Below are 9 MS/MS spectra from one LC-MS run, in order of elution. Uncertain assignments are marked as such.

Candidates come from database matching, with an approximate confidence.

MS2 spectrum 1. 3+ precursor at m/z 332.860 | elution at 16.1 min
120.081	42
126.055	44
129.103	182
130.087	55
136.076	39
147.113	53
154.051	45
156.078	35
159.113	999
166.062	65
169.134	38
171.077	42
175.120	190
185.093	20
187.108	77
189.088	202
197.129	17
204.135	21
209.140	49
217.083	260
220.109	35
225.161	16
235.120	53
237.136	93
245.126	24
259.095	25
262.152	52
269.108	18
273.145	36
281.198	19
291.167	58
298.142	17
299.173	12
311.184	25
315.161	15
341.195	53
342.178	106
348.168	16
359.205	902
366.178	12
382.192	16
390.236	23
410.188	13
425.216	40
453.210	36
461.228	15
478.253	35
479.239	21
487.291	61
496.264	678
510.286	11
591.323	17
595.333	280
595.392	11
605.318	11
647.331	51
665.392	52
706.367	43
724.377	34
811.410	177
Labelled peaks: 147.113 = y1+ +K; 204.135 = y2+ +G; 291.167 = y3+ +S; 390.236 = y4+ +V; 487.291 = y5+ +P; 510.286 = b4+; 129.103 = y1-H2O+; 130.087 = y1-NH3+; 187.108 = y2-NH3+; 225.161 = b2-NH3+
Peptide matches:
  KIMHPVSGK - probable, 90%
Matched intensity: 10%
Organism: Homo sapiens
Apparently also in the isolation window: SVSEVHPSR, 3+, precursor 333.17. Ions: 175.120 = y1+; 262.152 = y2+; 359.205 = y3+; 496.264 = y4+; 595.333 = y5+; 724.377 = y6+; 811.410 = y7+

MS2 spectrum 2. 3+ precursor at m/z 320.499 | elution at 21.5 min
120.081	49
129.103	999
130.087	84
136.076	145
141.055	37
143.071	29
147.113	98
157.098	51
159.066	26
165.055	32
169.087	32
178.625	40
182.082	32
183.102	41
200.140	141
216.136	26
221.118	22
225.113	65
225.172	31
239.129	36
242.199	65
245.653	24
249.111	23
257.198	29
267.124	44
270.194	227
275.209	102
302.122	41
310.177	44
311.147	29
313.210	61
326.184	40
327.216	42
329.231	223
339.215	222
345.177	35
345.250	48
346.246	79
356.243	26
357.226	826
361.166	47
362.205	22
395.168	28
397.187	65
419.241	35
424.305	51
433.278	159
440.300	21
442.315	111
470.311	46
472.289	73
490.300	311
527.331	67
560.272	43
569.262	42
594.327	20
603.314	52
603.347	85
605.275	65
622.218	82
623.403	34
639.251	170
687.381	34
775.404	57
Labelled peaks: 182.082 = y1+ +Y; 310.177 = y2+ +K; 560.272 = y4+ +SY; 775.404 = y6+ +SK; 157.098 = a2+; 136.076 = imm Y
Peptide matches:
  SPSKSYKY - probable, 90%
Matched intensity: 6%
Apparently also in the isolation window: RISIGSAKK, 3+, precursor 320.54. Ions: 147.113 = y1+; 270.194 = b2+; 275.209 = y2+; 346.246 = y3+; 357.226 = b3+; 433.278 = y4+; 470.311 = b4+; 490.300 = y5+; 527.331 = b5+

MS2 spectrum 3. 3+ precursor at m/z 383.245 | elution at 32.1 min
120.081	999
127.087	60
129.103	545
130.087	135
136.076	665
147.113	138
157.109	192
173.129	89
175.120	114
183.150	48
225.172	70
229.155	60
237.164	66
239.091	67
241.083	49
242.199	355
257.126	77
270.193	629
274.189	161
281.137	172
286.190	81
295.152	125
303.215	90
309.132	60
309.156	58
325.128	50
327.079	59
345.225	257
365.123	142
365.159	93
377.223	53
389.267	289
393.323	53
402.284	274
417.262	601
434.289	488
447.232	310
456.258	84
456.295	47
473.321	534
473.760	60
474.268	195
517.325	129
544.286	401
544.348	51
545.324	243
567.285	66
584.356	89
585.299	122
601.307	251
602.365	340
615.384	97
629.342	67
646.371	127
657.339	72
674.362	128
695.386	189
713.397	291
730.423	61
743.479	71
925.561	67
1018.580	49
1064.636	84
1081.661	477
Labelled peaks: 147.113 = y1+ +K; 544.348 = y5+; 615.384 = y6+ +A; 743.479 = y7+ +K; 129.103 = y1-H2O+; 130.087 = y1-NH3+; 229.155 = y2-NH3+; 136.076 = imm Y
Peptide matches:
  KIYKAGQLVK - probable, 90%
Matched intensity: 14%
Organism: Homo sapiens
Apparently also in the isolation window: RIFQEAVRK, 3+, precursor 382.90. Ions: 270.193 = b2+; 303.215 = y2+; 402.284 = y3+; 417.262 = b3+; 473.321 = y4+; 602.365 = y5+; 674.362 = b5+; 730.423 = y6+

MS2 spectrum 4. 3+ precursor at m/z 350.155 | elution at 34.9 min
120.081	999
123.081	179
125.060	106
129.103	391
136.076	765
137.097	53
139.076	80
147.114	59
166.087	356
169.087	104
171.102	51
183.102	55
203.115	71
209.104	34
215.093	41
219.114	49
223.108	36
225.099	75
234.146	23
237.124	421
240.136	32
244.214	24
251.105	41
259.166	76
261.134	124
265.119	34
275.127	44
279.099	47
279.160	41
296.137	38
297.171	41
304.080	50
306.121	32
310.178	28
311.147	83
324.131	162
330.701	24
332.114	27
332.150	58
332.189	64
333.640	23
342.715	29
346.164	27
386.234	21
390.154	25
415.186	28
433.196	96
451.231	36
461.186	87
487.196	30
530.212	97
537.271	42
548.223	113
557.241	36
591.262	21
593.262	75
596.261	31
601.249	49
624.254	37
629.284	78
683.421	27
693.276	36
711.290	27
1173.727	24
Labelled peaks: 166.087 = y1+ +F; 237.124 = y2+ +A; 265.119 = b2+ +TY; 219.114 = y2-H2O+; 209.104 = int. AH; 225.099 = int. HS; 251.105 = int. YD-CO; 275.127 = int. HH; 279.099 = int. YD; 296.137 = int. HSA; 324.131 = int. DAH; 346.164 = int. AHH; 433.196 = int. AHHS; 461.186 = int. DAHH; 487.196 = int. YDAH; 120.081 = imm F; 136.076 = imm Y
Peptide matches:
  TYDAHHSAF - favoured, 75%

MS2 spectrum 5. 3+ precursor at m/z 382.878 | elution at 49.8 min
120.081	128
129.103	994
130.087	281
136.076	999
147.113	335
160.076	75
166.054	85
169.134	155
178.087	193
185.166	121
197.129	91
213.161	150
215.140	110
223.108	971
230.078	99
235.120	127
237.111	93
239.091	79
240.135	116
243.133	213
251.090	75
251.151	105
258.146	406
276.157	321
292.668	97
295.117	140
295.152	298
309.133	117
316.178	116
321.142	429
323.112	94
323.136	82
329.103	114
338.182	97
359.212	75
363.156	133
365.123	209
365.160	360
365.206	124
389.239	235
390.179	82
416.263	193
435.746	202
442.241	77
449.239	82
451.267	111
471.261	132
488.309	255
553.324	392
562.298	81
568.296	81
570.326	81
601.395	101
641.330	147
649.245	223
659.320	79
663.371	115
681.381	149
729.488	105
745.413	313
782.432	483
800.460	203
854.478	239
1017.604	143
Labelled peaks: 147.113 = y1+ +K; 276.157 = y2+ +E; 389.239 = y3+ +I; 488.309 = y4+ +V; 601.395 = y5+ +I; 729.488 = y6+ +K; 659.320 = b6+; 129.103 = y1-H2O+; 130.087 = y1-NH3+; 258.146 = y2-H2O+
Peptide matches:
  GMNDKIVIEK - secure, 99%
Matched intensity: 24%
Organism: Homo sapiens

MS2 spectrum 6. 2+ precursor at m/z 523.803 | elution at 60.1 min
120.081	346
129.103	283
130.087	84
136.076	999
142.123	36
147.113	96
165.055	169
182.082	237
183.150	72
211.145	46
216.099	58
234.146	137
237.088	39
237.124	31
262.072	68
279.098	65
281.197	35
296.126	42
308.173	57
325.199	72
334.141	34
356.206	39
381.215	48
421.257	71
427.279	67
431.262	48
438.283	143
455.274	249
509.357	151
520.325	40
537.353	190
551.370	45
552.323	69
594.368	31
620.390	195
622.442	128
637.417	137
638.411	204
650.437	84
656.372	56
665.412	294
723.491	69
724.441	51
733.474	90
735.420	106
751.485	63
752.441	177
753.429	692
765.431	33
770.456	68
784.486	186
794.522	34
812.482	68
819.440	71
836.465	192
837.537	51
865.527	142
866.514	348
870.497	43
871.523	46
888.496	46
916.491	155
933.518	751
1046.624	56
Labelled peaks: 182.082 = y1+ +Y; 296.126 = y2+ +N; 765.431 = y6+; 836.465 = y7+ +A; 933.518 = y8+ +P; 211.145 = b2+ +IP; 438.283 = b4+ +AR; 551.370 = b5+ +I; 650.437 = b6+ +V; 751.485 = b7+ +T; 865.527 = b8+ +N; 279.098 = y2-NH3+; 819.440 = y7-NH3+; 916.491 = y8-NH3+; 421.257 = b4-NH3+; 733.474 = b7-H2O+; 183.150 = a2+; 622.442 = a6+; 723.491 = a7+; 837.537 = a8+; 325.199 = int. PAR; 537.353 = int. PARIV; 136.076 = imm Y
Peptide matches:
  IPARIVTNY - secure, 99%
Matched intensity: 43%
Organism: Homo sapiens
Apparently also in the isolation window: RQAVPLFSK, 2+, precursor 523.31. Ions: 147.113 = y1+; 234.146 = y2+; 356.206 = b3+; 381.215 = y3+; 455.274 = b4+; 552.323 = b5+; 665.412 = b6+; 812.482 = b7+

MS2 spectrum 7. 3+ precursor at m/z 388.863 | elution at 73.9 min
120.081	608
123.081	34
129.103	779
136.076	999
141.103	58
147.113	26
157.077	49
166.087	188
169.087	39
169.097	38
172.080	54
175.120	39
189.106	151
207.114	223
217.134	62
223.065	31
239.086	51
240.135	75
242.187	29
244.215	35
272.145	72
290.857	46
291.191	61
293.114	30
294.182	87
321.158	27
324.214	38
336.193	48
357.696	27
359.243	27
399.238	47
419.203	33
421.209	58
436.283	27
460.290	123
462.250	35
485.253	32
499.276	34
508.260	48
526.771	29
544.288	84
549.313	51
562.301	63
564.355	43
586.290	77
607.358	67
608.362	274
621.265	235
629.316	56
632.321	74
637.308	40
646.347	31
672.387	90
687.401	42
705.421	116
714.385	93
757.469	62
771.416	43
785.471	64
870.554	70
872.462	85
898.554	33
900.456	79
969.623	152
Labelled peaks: 166.087 = y1+ +F; 294.182 = y2+ +K; 586.290 = y4+ +YE; 714.385 = y5+ +K; 357.696 = y5++; 207.114 = a2+; 421.209 = int. KYE; 508.260 = int. YCLK; 120.081 = imm F; 136.076 = imm Y
Peptide matches:
  AYCLKYEKF - probable, 95%
Matched intensity: 37%
Organism: Homo sapiens

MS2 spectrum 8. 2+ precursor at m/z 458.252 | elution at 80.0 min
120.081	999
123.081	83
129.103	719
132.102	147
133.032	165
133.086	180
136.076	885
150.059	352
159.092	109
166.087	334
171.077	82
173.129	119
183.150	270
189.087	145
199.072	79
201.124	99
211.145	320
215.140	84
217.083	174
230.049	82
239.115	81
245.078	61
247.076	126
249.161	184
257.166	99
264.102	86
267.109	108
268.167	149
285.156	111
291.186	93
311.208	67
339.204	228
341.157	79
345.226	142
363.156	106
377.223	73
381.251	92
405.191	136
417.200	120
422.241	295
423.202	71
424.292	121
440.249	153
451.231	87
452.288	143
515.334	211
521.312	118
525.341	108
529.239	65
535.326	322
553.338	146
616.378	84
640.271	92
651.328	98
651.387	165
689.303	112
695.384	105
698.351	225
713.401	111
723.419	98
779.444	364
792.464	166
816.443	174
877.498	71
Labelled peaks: 150.059 = y1+ +M; 264.102 = y2+ +N; 211.145 = b2+ +PI; 339.204 = b3+ +Q; 440.249 = b4+ +T; 553.338 = b5+ +L; 247.076 = y2-NH3+; 422.241 = b4-H2O+; 535.326 = b5-H2O+; 183.150 = a2+; 311.208 = a3+; 525.341 = a5+
Peptide matches:
  PIQTLVNM - probable, 85%
  LPIGATVNM - outside chance, 5%
Matched intensity: 22%

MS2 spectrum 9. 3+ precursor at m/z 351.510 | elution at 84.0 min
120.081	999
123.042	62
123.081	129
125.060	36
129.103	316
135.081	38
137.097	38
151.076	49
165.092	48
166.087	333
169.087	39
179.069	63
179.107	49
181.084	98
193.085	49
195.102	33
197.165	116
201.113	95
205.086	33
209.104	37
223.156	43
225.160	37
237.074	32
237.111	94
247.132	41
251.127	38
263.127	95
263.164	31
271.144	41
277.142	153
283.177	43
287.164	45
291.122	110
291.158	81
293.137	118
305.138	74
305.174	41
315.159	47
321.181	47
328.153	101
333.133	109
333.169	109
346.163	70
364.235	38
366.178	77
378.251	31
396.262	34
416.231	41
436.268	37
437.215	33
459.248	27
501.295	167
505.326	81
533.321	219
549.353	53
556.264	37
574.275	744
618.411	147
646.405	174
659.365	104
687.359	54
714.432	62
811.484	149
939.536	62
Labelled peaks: 166.087 = y1+ +F; 209.104 = b2+ +HA; 346.163 = b3+ +H; 459.248 = b4+ +L; 574.275 = b5+ +D; 687.359 = b6+ +I; 328.153 = b3-H2O+; 556.264 = b5-H2O+; 659.365 = a6+; 366.178 = int. HLD; 437.215 = int. AHLD; 120.081 = imm F
Peptide matches:
  HAHLDIEAF - secure, 99%
Matched intensity: 39%
Organism: Homo sapiens
Apparently also in the isolation window: KLPGKIHLF, 3+, precursor 351.56. Ions: 396.262 = b4+; 416.231 = y3+; 714.432 = y6+; 811.484 = y7+

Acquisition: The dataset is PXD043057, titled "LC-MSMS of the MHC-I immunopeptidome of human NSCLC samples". organism=Homo sapiens. Sample details: material: lung tumor tissue; clinical group: non-small cell lung carcinoma; extract: MHC class I immunoprecipitation (W6/32), eluted peptides. The peptides were measured without protease digestion. Source instrument: orbitrap.